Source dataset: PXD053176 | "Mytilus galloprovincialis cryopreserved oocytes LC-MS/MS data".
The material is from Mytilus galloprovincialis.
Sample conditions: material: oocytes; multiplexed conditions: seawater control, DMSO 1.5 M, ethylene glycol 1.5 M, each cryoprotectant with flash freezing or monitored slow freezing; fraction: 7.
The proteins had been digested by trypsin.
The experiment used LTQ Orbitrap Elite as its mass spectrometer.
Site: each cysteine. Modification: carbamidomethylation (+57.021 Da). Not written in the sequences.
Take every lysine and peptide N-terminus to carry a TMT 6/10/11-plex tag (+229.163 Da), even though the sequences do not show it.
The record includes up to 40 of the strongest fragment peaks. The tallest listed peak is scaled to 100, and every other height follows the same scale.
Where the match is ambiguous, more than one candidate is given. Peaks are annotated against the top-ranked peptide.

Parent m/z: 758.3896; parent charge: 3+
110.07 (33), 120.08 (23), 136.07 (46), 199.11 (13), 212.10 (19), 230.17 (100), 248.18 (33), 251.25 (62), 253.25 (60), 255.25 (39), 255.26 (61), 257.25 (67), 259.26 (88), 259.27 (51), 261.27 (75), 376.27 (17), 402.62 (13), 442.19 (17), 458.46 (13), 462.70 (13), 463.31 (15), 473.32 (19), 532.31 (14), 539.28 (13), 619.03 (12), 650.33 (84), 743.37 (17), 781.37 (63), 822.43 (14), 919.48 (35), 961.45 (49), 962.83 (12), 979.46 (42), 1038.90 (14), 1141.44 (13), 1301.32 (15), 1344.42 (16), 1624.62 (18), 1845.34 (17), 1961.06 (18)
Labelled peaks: y1 376.27, y2 463.31, y5 822.43, y6 919.48, b4 650.33, b5 781.37, b7 979.46, b7-H2O 961.45, imm. F 120.08, imm. Y 136.07, tag ion 230.17
Best match: TGFDMPTIYVPNMNSK, 90%
Chemical formula: C96[13C]8H163N21[15N]2O29S2; Matched intensity: 36%; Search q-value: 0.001; Protein: G domain-containing protein (MGAL_10B044204, A0A8B6F405); Residues: 143-158; Organism: Mytilus galloprovincialis; Precursor neutral mass: 2272.147 Da